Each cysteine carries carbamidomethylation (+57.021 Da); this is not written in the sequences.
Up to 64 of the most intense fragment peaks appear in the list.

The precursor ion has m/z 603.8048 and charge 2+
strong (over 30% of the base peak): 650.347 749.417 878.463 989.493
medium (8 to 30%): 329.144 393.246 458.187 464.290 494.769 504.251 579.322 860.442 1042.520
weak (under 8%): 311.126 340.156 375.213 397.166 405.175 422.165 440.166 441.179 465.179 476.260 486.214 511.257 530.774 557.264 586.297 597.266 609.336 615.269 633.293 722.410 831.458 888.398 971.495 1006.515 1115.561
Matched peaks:
b3 329.144
y7^2 375.213
y3 393.246
internal ADAF 405.175
b4 458.187
y4 464.290
y10-17^2 530.774
b5 557.264
y5 579.322
y6 650.347
y7 749.417
y8-18 860.442
y8 878.463
y9-17 989.493
y9 1006.515
Interpretation: [Acetyl]-SAQEVADAFVK, near certain, 99%
Observed mass: 1205.595 Da
Stretches of unproven order: S1-A2, F9-K11

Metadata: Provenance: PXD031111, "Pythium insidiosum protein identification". This one is from Pythium sp. PV So7. Conditions of this sample: strain: Pi-S; material: cell-free culture filtrate; medium: Sabouraud dextrose broth; time: 7 days; treatment: 25 °C (ambient temperature). Cleaved with trypsin. Mass spectrometer used: Bruker Daltonics micrOTOF series.